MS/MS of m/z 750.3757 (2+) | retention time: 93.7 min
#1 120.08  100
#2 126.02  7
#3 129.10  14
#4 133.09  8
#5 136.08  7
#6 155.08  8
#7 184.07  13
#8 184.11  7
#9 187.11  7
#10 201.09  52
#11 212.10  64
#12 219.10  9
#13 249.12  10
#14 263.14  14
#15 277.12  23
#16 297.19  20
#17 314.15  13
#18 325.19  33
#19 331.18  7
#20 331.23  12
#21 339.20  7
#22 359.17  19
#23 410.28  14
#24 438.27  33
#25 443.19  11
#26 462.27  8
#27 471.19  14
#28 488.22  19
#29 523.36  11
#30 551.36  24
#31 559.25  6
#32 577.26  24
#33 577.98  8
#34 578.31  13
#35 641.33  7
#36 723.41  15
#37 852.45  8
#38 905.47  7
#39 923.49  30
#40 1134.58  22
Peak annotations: 219.10 [y2 +EA]; 577.26 [y5 +PNF]; 155.08 [b2 +PG]; 212.10 [b3 +G]; 325.19 [b4 +L]; 438.27 [b5 +L]; 551.36 [b6 +L]; 723.41 [b8 +GD]; 852.45 [b9 +E]; 923.49 [b10 +A]; 1134.58 [b12 +PN]; 201.09 [y2-H2O]; 559.25 [y5-H2O]; 905.47 [b10-H2O]; 184.11 [a3]; 297.19 [a4]; 410.28 [a5]; 523.36 [a6]; 249.12 [int. FE-CO]; 277.12 [int. FE]; 359.17 [int. PNF]; 488.22 [int. PNFE]; 120.08 [imm(F)]
What it could be:
  PGGLLLGDEAPNFEA - 99%
Monoisotopic mass: 1498.7304 Da | Mass error: +4.3 ppm | Explained intensity: 77% | Bond coverage: 10 of 14 | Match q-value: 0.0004 | Source protein: Peroxiredoxin-6 (Prdx6, O08709) | Location: 2-16 | Residues whose order the peaks leave open: P1-G2, G7-D8, P11-N12, E14-A15

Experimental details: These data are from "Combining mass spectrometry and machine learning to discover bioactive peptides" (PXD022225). The sample originates from Mus musculus. Enzyme field: none; sample not digested. Peptide fragmentation: HCD.